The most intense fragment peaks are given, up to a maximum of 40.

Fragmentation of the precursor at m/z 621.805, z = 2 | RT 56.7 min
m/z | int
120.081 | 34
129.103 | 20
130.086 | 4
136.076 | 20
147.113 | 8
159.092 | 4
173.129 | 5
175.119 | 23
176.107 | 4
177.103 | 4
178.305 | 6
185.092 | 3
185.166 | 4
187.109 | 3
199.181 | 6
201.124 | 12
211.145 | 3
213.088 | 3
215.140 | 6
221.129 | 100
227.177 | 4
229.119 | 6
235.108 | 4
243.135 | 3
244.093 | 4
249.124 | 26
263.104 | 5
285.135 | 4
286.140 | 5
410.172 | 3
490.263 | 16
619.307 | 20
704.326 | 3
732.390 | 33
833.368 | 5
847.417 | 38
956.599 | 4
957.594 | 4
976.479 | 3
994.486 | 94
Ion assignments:
ion	m/z
imm F	120.08
int. SL-CO	173.13
y1	175.12
int. SL	201.12
int. LE-CO	215.14
a2	221.13
int. DL	229.12
int. FD-CO	235.11
int. LE	243.14
b2	249.12
int. FD	263.10
int. FFD	410.17
y4	490.26
y5	619.31
y6	732.39
y7	847.42
y8-H2O	976.48
y8	994.49
Proposed sequence: TFFDLESLN[Deamidated]R - strong
PTMs: deamidation on N9
Formula: C56H83N13O19
Monoisotopic mass: 1241.5928 Da
Precursor neutral mass: 1241.595 Da

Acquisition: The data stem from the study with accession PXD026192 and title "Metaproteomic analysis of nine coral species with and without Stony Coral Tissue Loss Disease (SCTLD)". The sample: organism: Pseudodiploria clivosa; material: coral nubbin (tissue with skeleton). Digest: trypsin. For these measurements the instrument was Orbitrap Fusion Lumos.